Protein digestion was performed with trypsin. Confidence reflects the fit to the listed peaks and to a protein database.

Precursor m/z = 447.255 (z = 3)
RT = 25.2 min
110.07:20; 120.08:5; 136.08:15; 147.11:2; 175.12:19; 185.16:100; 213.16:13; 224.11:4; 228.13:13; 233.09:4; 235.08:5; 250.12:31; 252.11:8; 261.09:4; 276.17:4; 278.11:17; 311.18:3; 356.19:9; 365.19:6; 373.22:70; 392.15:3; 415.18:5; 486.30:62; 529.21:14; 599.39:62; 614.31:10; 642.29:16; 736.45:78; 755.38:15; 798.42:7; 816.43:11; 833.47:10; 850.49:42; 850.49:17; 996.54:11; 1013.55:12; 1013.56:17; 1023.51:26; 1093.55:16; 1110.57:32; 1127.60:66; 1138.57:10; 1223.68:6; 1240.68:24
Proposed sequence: VINYNHLLPTR - 99%
Chemical formula: C61H98N18O16
Share of listed intensity explained: 78%
Cleavages seen: 10 of 10
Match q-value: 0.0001
Observed mass: 1338.743 Da
Order not shown by the fragments: none
Fragment assignments: 175.12 (y1), 276.17 (y2), 373.22 (y3), 486.30 (y4), 599.39 (y5), 736.45 (y6), 850.49 (y7), 1013.55 (y8), 1127.60 (y9), 1240.68 (y10), 213.16 (b2), 356.19 (y3-17), 833.47 (y7-17), 1110.57 (y9-17), 185.16 (a2), 224.11 (int NH-28), 228.13 (int IN), 250.12 (int NY-28), 252.11 (int NH), 278.11 (int NY), 365.19 (int NHL), 392.15 (int NYN), 415.18 (int YNH), 110.07 (Imm-H), 136.08 (Imm-Y)